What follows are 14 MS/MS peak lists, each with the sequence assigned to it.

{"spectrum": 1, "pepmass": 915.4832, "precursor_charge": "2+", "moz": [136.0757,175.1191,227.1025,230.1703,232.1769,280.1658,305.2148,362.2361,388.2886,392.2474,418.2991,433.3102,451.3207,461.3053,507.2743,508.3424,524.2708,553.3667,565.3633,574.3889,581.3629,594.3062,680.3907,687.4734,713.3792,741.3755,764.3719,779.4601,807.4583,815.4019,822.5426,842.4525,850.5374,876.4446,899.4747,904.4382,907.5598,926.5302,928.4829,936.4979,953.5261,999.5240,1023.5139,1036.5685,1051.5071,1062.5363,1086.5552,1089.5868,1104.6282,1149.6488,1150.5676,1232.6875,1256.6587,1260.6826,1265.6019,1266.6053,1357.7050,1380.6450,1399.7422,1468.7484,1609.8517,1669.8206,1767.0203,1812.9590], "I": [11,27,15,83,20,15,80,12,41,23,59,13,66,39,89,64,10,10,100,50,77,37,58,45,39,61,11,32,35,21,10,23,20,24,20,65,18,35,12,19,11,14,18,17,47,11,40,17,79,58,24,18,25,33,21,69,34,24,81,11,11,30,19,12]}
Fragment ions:
y1 451.32
y2 565.36
y3 680.39
y4 779.46
y5 926.53
y6 1089.59
b1 392.25
b2 507.27
b3 594.31
b4 741.38
b5 904.44
b6 1051.51
b7 1150.57
b8 1265.60
y1-H2O 433.31
a4 713.38
a5 876.44
a6 1023.51
imm. Y 136.08
tag ion 305.21
Rank 1: (tmtpro)-SDSFYFVDNK(tmtpro), 99%
Species: Mus musculus | Neutral mass: 1828.952 Da

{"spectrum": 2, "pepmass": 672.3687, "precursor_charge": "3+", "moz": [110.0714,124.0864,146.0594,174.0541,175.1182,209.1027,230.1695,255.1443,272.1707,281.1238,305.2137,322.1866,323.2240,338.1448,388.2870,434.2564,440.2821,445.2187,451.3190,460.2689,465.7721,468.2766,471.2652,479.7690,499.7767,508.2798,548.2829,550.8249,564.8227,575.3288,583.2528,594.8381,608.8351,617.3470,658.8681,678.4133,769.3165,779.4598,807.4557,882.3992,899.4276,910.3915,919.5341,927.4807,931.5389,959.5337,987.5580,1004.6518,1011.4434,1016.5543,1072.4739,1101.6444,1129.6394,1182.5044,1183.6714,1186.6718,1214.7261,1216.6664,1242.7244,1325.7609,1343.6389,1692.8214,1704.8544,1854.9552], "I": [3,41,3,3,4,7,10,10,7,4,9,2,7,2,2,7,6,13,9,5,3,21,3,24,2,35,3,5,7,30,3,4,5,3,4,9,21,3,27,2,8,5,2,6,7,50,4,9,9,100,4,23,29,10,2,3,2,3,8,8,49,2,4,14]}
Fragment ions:
y1 451.32
y6 1004.65
b1 434.26
b2 583.25
b6 1011.44
tag ion 305.21
Rank 1: [+304.2071]-EC[+45.9877]LEADINGLRK[+304.2071], 90%
Species: Mus musculus | Neutral mass: 2014.084 Da

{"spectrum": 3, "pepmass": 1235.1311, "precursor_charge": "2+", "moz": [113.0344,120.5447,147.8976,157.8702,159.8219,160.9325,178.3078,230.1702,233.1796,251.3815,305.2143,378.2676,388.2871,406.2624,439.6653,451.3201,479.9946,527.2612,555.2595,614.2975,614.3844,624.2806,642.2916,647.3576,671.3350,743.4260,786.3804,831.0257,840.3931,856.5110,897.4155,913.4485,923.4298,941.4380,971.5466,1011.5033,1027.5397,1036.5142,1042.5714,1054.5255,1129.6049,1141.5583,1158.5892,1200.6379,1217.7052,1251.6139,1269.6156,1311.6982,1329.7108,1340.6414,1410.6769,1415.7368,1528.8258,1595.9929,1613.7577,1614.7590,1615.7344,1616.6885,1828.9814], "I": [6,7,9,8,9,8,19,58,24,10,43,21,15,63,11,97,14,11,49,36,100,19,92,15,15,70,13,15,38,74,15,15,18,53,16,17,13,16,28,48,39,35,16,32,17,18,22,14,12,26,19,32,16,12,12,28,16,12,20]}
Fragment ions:
y1 451.32
y2 614.38
y3 743.43
y4 856.51
y5 971.55
y6 1042.57
y7 1129.60
y8 1200.64
y10 1415.74
y11 1528.83
b1 406.26
b2 555.26
b3 642.29
b5 840.39
b6 941.44
b7 1054.53
b8 1141.56
b9 1269.62
b10 1340.64
b13 1613.76
b3-H2O 624.28
b6-H2O 923.43
b7-H2O 1036.51
b9-H2O 1251.61
a1 378.27
a2 527.26
a3 614.30
a6 913.45
tag ion 305.21
Rank 1: [+304.2071]-TC[+45.9877]SPTTLSQASADLEYK[+304.2071], 90%
Species: Mus musculus | Neutral mass: 2468.248 Da

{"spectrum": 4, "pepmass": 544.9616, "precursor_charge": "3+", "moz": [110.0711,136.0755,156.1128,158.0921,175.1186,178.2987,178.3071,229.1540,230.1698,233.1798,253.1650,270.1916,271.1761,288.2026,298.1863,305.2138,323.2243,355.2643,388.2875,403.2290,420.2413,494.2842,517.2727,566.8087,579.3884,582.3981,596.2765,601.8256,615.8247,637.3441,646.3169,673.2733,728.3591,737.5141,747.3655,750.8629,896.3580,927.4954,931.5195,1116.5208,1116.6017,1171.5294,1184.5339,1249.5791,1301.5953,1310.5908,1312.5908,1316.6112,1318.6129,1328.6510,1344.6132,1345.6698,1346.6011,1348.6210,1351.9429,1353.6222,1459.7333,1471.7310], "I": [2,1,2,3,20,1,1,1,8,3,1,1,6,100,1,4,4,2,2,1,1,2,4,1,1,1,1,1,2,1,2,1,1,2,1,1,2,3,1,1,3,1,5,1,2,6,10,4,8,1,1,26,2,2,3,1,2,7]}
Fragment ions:
y1 175.12
y2 288.20
y3 403.23
y4 517.27
y5 646.32
y6 747.37
y7 896.36
b1 737.51
b3++ 494.28
b4 1116.60
b5++ 615.82
b6 1345.67
y1-NH3 158.09
y2-H2O 270.19
y2-NH3 271.18
b6-NH3 1328.65
tag ion 305.21
Rank 1: [+304.2071]-K[+304.2071]C[+45.9877]TENDIR, 90%
Species: Mus musculus | Neutral mass: 1631.863 Da

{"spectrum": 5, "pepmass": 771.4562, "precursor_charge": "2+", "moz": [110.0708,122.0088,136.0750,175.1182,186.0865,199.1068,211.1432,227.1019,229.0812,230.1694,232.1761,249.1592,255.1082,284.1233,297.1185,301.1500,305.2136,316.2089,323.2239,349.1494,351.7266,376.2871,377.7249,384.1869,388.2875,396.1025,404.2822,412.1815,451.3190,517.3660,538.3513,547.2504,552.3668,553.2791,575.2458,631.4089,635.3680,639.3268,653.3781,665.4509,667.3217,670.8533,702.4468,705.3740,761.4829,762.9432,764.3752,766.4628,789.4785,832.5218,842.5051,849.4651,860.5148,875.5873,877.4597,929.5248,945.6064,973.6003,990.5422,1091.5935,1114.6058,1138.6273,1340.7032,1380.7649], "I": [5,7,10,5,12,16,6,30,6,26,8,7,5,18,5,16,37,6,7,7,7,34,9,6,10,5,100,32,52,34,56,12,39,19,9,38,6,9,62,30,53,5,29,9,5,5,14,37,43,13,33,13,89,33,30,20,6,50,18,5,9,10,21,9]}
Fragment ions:
y1 451.32
y2 552.37
y3 665.45
y5 875.59
y7 1138.63
b1 404.28
b2 553.28
b3 667.32
b4 764.38
b5 877.46
b6 990.54
b7 1091.59
a1 376.29
a3 639.33
a5 849.47
parent-NH3++ 762.94
tag ion 305.21
Rank 1: [+304.2071]-VC[+45.9877]NPIITK[+304.2071], 90%
Species: Mus musculus | Neutral mass: 1540.898 Da

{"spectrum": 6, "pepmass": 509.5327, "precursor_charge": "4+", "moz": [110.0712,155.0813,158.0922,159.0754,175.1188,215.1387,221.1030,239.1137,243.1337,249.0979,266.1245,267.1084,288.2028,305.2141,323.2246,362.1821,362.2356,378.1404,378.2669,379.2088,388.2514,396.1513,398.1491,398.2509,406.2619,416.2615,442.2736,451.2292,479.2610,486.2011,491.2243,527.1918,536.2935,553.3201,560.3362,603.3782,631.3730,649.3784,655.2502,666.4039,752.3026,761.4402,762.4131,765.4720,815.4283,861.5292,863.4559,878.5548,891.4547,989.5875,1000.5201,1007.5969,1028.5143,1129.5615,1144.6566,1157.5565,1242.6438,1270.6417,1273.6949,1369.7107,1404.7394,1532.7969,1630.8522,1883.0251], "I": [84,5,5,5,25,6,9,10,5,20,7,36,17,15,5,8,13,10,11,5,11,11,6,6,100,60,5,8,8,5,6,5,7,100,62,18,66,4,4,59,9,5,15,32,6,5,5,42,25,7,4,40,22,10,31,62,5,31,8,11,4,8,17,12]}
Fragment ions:
y1 175.12
y2 288.20
y3 416.26
y4 553.32
y5 666.40
y6 765.47
y7 878.55
y8 1007.60
y9 1144.66
y10 1273.69
y11 1404.74
y13 1532.80
y14++ 815.43
b1 406.26
b3 560.34
b4 631.37
b5 762.41
b6 891.45
b7 1028.51
b8 1157.56
b9 1270.64
b10 1369.71
y1-NH3 158.09
y3-H2O 398.25
y4-NH3 536.29
y5-NH3 649.38
y7-NH3 861.53
y8-H2O 989.59
a1 378.27
a4 603.38
a6 863.46
a7 1000.52
a8 1129.56
a9 1242.64
internal-PG 155.08
internal-EL-CO 215.14
internal-EH-CO 239.11
internal-EL 243.13
internal-EH-H2O 249.10
internal-HQ 266.12
internal-EH 267.11
internal-EHE-H2O 378.14
internal-LHQ 379.21
internal-EHE 396.15
internal-MEH 398.15
internal-HELV 479.26
internal-PGAME 486.20
internal-MEHE 527.19
imm. H 110.07
tag ion 305.21
Rank 1: (tmtpro)-TPGAMEHELVLHQLR, 99%
Neutral mass: 2034.102 Da

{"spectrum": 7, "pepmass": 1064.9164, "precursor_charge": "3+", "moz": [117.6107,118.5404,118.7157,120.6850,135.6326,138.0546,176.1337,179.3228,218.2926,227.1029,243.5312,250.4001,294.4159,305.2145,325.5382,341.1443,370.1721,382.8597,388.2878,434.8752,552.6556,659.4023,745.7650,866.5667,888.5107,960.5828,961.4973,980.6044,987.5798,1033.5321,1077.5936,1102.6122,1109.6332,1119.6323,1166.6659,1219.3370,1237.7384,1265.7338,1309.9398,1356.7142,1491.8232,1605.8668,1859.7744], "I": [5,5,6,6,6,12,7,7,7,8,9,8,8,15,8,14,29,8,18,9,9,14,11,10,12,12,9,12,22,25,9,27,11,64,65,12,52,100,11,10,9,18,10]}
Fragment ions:
y7 1119.63
b2 866.57
b3 980.60
b4 1109.63
b5 1166.67
b6 1265.73
b8 1491.82
b9 1605.87
y7-NH3 1102.61
y17-H2O++ 1033.53
a6 1237.74
internal-PE 227.10
internal-PEN 341.14
internal-PSNA 370.17
internal-PEK(tmtpro) 659.40
internal-PEK(tmtpro)TQ 888.51
internal-PEK(tmtpro)TQV 987.58
tag ion 305.21
Rank 1: (tmtpro)-EK(tmtpro)NEGVPENPSNAVPEK(tmtpro)TQVN, 90%
Species: Mus musculus | Neutral mass: 3191.727 Da

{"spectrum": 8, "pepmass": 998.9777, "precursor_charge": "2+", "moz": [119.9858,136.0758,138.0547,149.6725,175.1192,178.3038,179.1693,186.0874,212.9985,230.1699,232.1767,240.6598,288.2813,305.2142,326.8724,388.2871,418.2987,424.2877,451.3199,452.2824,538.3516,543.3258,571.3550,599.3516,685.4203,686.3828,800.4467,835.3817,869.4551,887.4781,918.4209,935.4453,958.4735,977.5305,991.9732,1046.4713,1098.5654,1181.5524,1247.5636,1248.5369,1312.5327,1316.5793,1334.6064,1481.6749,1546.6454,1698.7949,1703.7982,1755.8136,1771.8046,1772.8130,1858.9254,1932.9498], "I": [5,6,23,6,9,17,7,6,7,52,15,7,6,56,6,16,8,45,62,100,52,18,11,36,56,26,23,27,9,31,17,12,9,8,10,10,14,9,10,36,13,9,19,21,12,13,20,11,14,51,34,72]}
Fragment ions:
y1 451.32
y2 538.35
y3 685.42
y4 800.45
y5 887.48
b1 452.28
b2 599.35
b3 686.38
b4 835.38
b8 1312.53
b10 1546.65
y8-CH4SO 1247.56
y9-CH4SO 1334.61
y10-CH4SO 1481.67
b5-CH4SO 918.42
b6-CH4SO 1046.47
b8-CH4SO 1248.54
a1 424.29
a2 571.36
tag ion 305.21
Rank 1: [+304.2071]-FFSC[+45.9877]M[+15.9949]QSDFSK[+304.2071], 90%
Species: Mus musculus | Neutral mass: 1995.941 Da

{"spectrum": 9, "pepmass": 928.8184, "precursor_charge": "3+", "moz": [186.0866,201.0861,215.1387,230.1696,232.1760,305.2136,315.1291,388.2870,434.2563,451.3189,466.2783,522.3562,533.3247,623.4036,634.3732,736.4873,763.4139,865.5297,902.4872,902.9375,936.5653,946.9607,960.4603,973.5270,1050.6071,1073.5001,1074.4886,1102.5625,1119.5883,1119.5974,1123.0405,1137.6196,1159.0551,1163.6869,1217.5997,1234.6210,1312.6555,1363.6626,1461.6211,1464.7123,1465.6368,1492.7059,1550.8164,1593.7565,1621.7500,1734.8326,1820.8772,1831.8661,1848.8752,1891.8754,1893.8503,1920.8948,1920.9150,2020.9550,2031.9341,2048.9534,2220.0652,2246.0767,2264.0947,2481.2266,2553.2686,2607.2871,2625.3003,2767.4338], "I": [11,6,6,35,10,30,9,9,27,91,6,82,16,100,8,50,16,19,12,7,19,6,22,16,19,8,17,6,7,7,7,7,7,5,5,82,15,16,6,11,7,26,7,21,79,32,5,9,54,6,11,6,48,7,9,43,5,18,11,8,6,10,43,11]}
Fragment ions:
y1 451.32
y2 522.36
y3 623.40
y4 736.49
y5 865.53
y6 936.57
y7 1050.61
y8 1163.69
y11 1550.82
b1 434.26
b2 533.32
b3 634.37
b4 763.41
b7 1119.60
b8 1234.62
b9 1363.66
b10 1492.71
b11 1621.75
b12 1734.83
b13 1848.88
b14++ 960.46
b15 2048.95
b5-NH3 902.49
b6-NH3 973.53
b7-NH3 1102.56
b8-NH3 1217.60
b15-NH3 2031.93
b17-NH3 2246.08
b17-H2O++ 1123.04
b18-NH3++ 1159.06
a10 1464.71
a11 1593.76
a13 1820.88
a15 2020.96
internal-NA 186.09
internal-AE 201.09
internal-LT 215.14
internal-NAE 315.13
tag ion 305.21
Rank 1: (tmtpro)-EVTERAEDEEEINAELTAK(tmtpro), 99%
Neutral mass: 2783.433 Da

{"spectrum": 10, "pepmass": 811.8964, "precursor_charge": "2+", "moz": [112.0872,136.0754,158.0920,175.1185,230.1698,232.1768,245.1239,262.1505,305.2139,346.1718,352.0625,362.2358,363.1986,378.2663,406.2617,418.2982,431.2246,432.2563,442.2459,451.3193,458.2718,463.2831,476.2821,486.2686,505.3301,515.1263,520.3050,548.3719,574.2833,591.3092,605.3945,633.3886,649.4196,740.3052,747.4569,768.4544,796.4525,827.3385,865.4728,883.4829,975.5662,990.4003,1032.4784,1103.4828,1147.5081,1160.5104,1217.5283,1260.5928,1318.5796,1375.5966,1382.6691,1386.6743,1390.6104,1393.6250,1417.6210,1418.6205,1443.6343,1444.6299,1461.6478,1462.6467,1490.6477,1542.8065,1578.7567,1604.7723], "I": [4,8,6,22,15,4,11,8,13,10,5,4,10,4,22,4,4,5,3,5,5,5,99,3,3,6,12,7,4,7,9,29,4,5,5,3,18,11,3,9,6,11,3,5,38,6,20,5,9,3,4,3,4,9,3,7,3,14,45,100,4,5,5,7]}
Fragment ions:
y1 175.12
y2 262.15
y3 363.20
y4 476.28
y5 591.31
y6 740.31
y7 827.34
y8 990.40
y9 1103.48
y10 1160.51
y11 1217.53
b1 406.26
b2 463.28
b3 520.31
b4 633.39
b5 796.45
b6 883.48
b7 1032.48
b8 1147.51
b9 1260.59
y1-NH3 158.09
y2-NH3 245.12
y3-NH3 346.17
y4-H2O 458.27
y5-NH3 574.28
b6-H2O 865.47
a1 378.27
a4 605.39
a5 768.45
internal-SC[+45.9877]D 352.06
internal-YSC[+45.9877]D 515.13
imm. R-NH3 112.09
imm. Y 136.08
tag ion 305.21
Rank 1: [+304.2071]-TGGLYSC[+45.9877]DITSR, 90%
Species: Mus musculus | Neutral mass: 1621.778 Da

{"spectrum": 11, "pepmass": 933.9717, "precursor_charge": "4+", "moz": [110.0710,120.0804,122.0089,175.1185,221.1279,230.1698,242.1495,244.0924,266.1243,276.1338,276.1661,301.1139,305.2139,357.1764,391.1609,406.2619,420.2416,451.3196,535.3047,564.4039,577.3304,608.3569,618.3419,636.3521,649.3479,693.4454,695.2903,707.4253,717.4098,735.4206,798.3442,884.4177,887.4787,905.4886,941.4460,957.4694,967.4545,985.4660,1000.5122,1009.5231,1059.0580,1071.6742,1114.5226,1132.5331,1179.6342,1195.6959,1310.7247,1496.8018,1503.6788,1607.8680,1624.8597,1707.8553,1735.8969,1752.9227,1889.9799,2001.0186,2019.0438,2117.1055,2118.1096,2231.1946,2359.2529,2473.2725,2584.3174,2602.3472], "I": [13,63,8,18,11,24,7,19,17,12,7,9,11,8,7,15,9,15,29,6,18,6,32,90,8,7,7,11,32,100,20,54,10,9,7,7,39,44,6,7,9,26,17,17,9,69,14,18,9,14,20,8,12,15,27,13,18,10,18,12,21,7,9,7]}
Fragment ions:
y1 175.12
y2 276.17
y5 577.33
y8 1195.70
y9 1310.72
y10 1496.80
y11 1624.86
y12 1752.92
y13 1889.98
y14++ 1009.52
y15 2117.11
y15++ 1059.06
y18++ 1179.63
y19 2473.27
b1 406.26
b2 535.30
b3 636.35
b4 735.42
b5 884.42
b6 985.47
b7 1132.53
b11 1503.68
y12-NH3 1735.90
y14-NH3 2001.02
y14-H2O++ 1000.51
y20-NH3 2584.32
b3-H2O 618.34
b4-H2O 717.41
b6-H2O 967.45
b7-H2O 1114.52
a3 608.36
a4 707.43
a6 957.47
internal-GAL 242.15
internal-QD 244.09
internal-QH 266.12
internal-FQ 276.13
internal-QDG 301.11
internal-DGAL 357.18
internal-FQD 391.16
imm. H 110.07
imm. F 120.08
tag ion 305.21
y15 iso1 2118.11
Rank 1: [+304.2071]-TETVC[+45.9877]TFQDGALVQHQQWDGK[+304.2071]ESTITR, 90%
Species: Mus musculus | Neutral mass: 3731.858 Da

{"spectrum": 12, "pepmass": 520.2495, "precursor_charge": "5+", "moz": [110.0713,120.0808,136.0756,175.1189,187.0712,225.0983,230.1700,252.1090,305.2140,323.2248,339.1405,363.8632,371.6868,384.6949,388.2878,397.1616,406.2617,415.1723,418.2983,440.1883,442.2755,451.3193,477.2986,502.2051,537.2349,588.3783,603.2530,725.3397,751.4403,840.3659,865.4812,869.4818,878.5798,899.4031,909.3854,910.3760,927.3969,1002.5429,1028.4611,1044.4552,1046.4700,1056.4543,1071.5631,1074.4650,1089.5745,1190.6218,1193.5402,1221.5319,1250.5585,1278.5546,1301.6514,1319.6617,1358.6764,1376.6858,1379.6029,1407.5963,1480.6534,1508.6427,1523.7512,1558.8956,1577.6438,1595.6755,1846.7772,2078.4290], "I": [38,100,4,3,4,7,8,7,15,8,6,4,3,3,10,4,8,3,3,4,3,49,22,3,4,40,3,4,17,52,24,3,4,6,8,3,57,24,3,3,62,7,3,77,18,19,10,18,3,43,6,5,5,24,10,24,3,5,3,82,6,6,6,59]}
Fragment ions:
y1 451.32
y2 588.38
y3 751.44
y4 865.48
y5 1002.54
y6 1089.57
y6+++ 363.86
y7 1190.62
y8 1319.66
y9 1376.69
y10 1523.75
b3 725.34
b4 840.37
b5 927.40
b6 1074.47
b7 1221.53
b8 1278.55
b9 1407.60
b10 1508.64
b11 1595.68
b13 1846.78
y6-H2O 1071.56
y8-H2O 1301.65
y9-H2O 1358.68
b5-H2O 909.39
b5-NH3 910.38
b6-H2O 1056.45
a5 899.40
a6 1046.47
a7 1193.54
a8 1250.56
a9 1379.60
a10 1480.65
internal-GE 187.07
internal-SH 225.10
internal-HN 252.11
internal-SHN 339.14
internal-HNY 415.17
internal-TSHN 440.19
internal-SHNY 502.21
imm. H 110.07
imm. F 120.08
imm. Y 136.08
tag ion 305.21
Rank 1: [+304.2071]-C[+45.9877]RDDSFFGETSHNYHK[+304.2071], 90%
Neutral mass: 2596.211 Da

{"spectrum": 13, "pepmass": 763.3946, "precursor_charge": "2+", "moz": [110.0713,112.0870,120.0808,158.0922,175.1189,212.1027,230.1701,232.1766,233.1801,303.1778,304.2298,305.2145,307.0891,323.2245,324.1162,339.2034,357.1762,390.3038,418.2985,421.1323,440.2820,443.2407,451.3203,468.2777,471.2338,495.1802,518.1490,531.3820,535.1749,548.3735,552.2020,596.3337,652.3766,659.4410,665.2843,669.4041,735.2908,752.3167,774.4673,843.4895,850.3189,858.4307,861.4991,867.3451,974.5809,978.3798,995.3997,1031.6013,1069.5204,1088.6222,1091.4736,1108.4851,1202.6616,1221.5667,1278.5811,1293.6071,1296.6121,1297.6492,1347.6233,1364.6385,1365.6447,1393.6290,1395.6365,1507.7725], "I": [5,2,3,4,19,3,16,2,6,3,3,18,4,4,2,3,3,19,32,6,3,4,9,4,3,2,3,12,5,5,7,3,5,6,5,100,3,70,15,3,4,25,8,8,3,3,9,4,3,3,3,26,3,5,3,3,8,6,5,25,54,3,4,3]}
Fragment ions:
y1 175.12
y2 324.12
y4 495.18
y5 552.20
y6 665.28
y7 752.32
y8 867.35
y9 995.40
y10 1108.49
b1 418.30
b2 531.38
b3 659.44
b4 774.47
b5 861.50
b6 974.58
b7 1031.60
b8 1088.62
b9 1202.66
y1-NH3 158.09
y2-NH3 307.09
y3-NH3 421.13
y5-NH3 535.17
y7-NH3 735.29
y8-NH3 850.32
y9-NH3 978.38
b5-H2O 843.49
a1 390.30
internal-LQD 357.18
imm. R-NH3 112.09
tag ion 305.21
Rank 1: [+304.2071]-ILQDSLGGNC[+45.9877]R, 90%
Neutral mass: 1524.775 Da

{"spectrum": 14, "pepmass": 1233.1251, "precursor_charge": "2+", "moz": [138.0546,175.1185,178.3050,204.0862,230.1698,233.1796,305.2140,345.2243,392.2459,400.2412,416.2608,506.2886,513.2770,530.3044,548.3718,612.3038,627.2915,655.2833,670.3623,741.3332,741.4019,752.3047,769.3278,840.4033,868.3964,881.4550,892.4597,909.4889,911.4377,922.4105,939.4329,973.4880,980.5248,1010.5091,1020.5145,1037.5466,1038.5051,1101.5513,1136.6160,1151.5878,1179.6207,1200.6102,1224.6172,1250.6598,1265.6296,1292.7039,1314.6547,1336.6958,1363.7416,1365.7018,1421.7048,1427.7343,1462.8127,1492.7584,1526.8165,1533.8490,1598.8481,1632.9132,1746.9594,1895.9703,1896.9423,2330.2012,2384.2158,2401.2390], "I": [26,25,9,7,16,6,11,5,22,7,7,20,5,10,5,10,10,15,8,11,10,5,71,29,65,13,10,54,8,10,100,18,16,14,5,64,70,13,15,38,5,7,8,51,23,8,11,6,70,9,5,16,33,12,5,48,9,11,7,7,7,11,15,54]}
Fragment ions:
y1 175.12
y3 345.22
y4 416.26
y5 530.30
y10 973.49
y12 1101.55
y13 1200.61
y14 1314.65
y15 1427.73
y16 1526.82
b1 392.25
b2 506.29
b3 655.28
b4 769.33
b5 868.40
b6 939.43
b7 1038.51
b8 1151.59
b9 1265.63
b12 1492.76
y5-NH3 513.28
y7-CH4SO 670.36
y8-CH4SO 741.40
y10-CH4SO 909.49
y11-CH4SO 980.52
y12-CH4SO 1037.55
y13-CH4SO 1136.62
y14-CH4SO 1250.66
y15-CH4SO 1363.74
y16-CH4SO 1462.81
y17-CH4SO 1533.85
y18-CH4SO 1632.91
y19-CH4SO 1746.96
b4-NH3 752.30
b6-NH3 922.41
a3 627.29
a4 741.33
a5 840.40
a6 911.44
a7 1010.51
parent-NH3++ 1224.62
tag ion 305.21
Rank 1: [+304.2071]-SNC[+45.9877]NVAVINVGAPAAGM[+15.9949]NAAVR, 90%
Species: Mus musculus | Neutral mass: 2464.236 Da

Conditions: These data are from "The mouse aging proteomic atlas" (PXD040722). The sample was taken from Mus musculus. Proteolytic enzyme: trypsin. Instrument used: Orbitrap Fusion Lumos.